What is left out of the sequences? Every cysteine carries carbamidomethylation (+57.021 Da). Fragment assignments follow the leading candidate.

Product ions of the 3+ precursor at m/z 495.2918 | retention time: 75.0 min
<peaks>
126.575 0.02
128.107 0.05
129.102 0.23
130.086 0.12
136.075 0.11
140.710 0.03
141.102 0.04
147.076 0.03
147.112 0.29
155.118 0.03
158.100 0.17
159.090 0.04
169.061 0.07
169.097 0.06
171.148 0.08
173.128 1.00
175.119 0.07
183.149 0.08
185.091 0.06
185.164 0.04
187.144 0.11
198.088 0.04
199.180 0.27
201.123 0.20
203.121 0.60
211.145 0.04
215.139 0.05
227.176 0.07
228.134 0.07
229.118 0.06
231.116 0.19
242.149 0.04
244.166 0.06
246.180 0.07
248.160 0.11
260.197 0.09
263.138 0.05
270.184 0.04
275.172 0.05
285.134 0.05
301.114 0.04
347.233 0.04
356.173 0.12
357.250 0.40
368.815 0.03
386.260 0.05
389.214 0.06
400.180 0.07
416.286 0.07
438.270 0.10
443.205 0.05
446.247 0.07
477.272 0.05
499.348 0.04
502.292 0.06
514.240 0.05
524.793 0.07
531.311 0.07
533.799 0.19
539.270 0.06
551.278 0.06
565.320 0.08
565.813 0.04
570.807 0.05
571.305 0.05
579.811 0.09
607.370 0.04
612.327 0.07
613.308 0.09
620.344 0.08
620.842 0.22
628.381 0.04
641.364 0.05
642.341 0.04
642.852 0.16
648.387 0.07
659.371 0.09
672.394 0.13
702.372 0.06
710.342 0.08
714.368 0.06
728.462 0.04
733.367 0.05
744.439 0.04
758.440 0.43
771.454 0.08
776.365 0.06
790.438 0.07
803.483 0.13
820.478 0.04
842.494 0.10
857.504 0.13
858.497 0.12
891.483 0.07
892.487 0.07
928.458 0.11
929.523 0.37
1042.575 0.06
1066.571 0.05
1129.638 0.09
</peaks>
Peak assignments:
147.112 y1
248.160 y2
744.439 y6
929.523 y8
1129.638 y10
565.320 y10++
227.176 b2
129.102 y1-H2O
130.086 y1-NH3
620.344 y11-H2O++
620.842 y11-NH3++
199.180 a2
Putative peptide: ILQSIANHVLFTK
Conf.: 0.99
Modifications: none
Monoisotopic mass: 1482.8558 Da
Mass error: -1.5 ppm
Protein: Neurofibromin (NF1, P21359)
Organism: Homo sapiens
Measured neutral mass: 1482.854 Da
Order not fixed by the main ion series: S4-I5, A6-N7, H8-F11

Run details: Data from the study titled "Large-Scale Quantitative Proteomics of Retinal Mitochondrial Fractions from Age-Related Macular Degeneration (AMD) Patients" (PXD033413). Organism: Homo sapiens. Sample details: material: retinal pigment epithelium, organelle-enriched fraction; clinical group: no AMD (Minnesota Grading System stage 1). Digestion: trypsin. MS/MS acquired on Orbitrap Fusion Lumos.